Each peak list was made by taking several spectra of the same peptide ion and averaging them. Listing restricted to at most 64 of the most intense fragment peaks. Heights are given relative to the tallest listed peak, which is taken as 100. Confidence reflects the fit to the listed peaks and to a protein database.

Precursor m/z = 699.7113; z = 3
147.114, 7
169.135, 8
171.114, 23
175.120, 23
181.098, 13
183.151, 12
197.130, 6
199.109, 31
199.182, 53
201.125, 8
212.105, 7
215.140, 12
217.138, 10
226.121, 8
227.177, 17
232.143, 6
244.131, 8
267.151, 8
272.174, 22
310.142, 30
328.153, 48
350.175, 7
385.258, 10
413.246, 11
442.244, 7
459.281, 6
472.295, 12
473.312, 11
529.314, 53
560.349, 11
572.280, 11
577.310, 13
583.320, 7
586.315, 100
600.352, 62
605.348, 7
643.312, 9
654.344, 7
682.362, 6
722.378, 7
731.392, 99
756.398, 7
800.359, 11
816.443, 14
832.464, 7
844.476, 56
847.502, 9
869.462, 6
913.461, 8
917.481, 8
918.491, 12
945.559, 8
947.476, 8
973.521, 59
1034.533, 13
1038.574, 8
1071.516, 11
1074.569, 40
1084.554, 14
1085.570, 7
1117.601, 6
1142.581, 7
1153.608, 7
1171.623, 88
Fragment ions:
y1 +R 175.120
y3 +PI 385.258
y4 +S 472.295
y5 +G 529.314
y6 +A 600.352
y7 +M 731.392
y8 +I 844.476
y9 +E 973.521
y10 +T 1074.569
y11 +P 1171.623
y11(2+) 586.315
y6-NH3 583.320
y11-H2O 1153.608
y11-H2O(2+) 577.310
int. PT-CO 171.114
int. PT-H2O 181.098
int. PT 199.109
int. LL-CO 199.182
int. SL 201.125
int. LL 227.177
int. PTE-H2O 310.142
int. PTE 328.153
int. PTEIM 572.280
int. PTEIMA 643.312
ID: DSLPMRLLPTEIMAGSPIR
Confidence in the match: 99%
Mods: none
Molecular formula: C91H157N25O27S2
Cleavages seen: 10 of 18
Source protein: Cell division protein FtsP (ftsP, P26648)
Protein positions: 334-352
Organism: Escherichia coli
Stretches of unproven order: D1-L8, P17-I18

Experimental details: This one is from Escherichia coli. Ions fragmented via HCD.